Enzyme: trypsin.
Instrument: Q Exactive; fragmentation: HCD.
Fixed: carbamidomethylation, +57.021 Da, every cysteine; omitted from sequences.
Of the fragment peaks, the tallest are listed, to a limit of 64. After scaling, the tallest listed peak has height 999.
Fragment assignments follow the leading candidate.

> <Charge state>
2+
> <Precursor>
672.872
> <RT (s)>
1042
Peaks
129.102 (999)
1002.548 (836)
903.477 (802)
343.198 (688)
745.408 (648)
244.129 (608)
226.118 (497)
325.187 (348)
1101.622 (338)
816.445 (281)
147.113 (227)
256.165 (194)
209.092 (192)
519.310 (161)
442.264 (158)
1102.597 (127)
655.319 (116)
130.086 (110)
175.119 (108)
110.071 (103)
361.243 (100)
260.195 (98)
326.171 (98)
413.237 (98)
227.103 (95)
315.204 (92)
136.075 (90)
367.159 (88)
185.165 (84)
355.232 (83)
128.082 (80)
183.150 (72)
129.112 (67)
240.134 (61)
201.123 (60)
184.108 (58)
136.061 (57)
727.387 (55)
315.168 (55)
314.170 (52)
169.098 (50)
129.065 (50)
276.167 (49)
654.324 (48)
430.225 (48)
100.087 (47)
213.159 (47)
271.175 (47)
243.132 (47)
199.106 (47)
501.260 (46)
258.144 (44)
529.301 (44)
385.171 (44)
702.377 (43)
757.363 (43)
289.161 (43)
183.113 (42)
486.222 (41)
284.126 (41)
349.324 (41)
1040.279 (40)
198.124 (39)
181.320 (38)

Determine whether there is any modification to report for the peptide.
No, there is none to report.

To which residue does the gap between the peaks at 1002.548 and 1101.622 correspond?
The step is 99.074; valine (V) has residue mass 99.068 and matches it.

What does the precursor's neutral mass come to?
The calculation (m/z − 1.00728) × 2 returns 1343.729 Da.

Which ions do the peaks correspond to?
[(129.102, "y1-H2O"), (130.086, "y1-NH3"), (147.113, "y1"), (169.098, "int AP"), (226.118, "b2-H2O"), (227.103, "b2-NH3"), (240.134, "int VSA-H2O"), (244.129, "b2"), (258.144, "int VSA"), (260.195, "y2"), (284.126, "int PEG"), (315.204, "a3"), (325.187, "b3-H2O"), (326.171, "b3-NH3"), (343.198, "b3"), (361.243, "y3"), (385.171, "int SAPE"), (442.264, "b4"), (486.222, "int PEGTT"), (519.310, "y5"), (529.301, "b5"), (745.408, "y7"), (816.445, "y8"), (903.477, "y9"), (1002.548, "y10"), (1101.622, "y11")]

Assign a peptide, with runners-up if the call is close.
DKVVSAPEGTTLK (prob. 99%)

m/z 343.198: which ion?
The peak at m/z 343.198 comes from b3, that is, the first 3 residues (DKV), charge 1+.

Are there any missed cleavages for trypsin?
1 skipped, after K2.

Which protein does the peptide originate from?
Inosine 5-monophosphate dehydrogenase (HMP0721_0243, E6ME10, Pseudoramibacter alactolyticus), residues 171 to 183.